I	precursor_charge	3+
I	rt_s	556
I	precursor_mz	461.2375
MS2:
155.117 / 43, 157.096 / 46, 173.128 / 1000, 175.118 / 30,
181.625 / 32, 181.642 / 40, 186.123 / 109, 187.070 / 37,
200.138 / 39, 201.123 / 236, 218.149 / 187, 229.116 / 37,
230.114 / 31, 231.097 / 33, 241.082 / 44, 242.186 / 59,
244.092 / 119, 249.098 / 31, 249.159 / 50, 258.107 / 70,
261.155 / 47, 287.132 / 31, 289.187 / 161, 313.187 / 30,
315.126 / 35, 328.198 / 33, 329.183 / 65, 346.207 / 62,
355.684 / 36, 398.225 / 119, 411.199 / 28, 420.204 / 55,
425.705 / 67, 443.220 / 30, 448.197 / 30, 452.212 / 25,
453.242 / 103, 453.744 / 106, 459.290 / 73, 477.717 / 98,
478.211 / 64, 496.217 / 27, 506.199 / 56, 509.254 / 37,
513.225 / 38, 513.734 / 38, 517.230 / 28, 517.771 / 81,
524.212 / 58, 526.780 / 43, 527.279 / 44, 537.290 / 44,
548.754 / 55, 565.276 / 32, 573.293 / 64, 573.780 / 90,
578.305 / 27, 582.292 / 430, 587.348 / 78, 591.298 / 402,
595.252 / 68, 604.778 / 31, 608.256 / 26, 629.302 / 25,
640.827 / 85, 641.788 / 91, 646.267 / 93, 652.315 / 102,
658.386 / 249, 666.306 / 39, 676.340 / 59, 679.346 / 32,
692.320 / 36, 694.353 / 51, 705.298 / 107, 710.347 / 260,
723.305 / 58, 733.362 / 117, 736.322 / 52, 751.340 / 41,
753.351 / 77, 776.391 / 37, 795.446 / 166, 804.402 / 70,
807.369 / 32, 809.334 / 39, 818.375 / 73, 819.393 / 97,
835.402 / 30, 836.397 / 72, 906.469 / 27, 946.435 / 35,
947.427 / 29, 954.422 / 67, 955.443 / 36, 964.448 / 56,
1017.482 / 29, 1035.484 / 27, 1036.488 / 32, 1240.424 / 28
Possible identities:
- TVEEQHAQLQAK (confidence 0.99)
PTMs: none; Molecular formula: C58H96N18O21; Calculated monoisotopic mass: 1380.6997 Da; Error: -6.6 ppm; Explained intensity: 48%; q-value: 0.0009; Protein match: EH domain-containing and endocytosis protein 1 (EDE1, P34216); Protein's organism: Saccharomyces cerevisiae; Order taken from the database: E4-Q5, A11-K12
Fragment assignments: 173.128 (a2+), 200.138 (y2-H2O+), 201.123 (b2+), 218.149 (y2+), 229.116 (VE internal), 230.114 (EQ-CO internal), 258.107 (EQ internal), 313.187 (AQL internal), 328.198 (y3-H2O+), 329.183 (y3-NH3+), 346.207 (y3+), 398.225 (y7++), 453.744 (y8-NH3++), 459.290 (y4+), 517.771 (y9-H2O++), 526.780 (y9++), 527.279 (y9++ 13C), 573.780 (b10-H2O++), 582.292 (y10-H2O++), 587.348 (y5+), 591.298 (y10++), 640.827 (y11++), 658.386 (y6+), 795.446 (y7+), 906.469 (y8-NH3+)

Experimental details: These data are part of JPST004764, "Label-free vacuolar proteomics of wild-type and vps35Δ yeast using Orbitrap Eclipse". The sample derives from Saccharomyces cerevisiae. The sample: strain: BY4741; material: isolated vacuoles; genotype: vps35 deletion; time: stationary phase. The protease used was trypsin. Which instrument and fragmentation? Orbitrap Eclipse and HCD.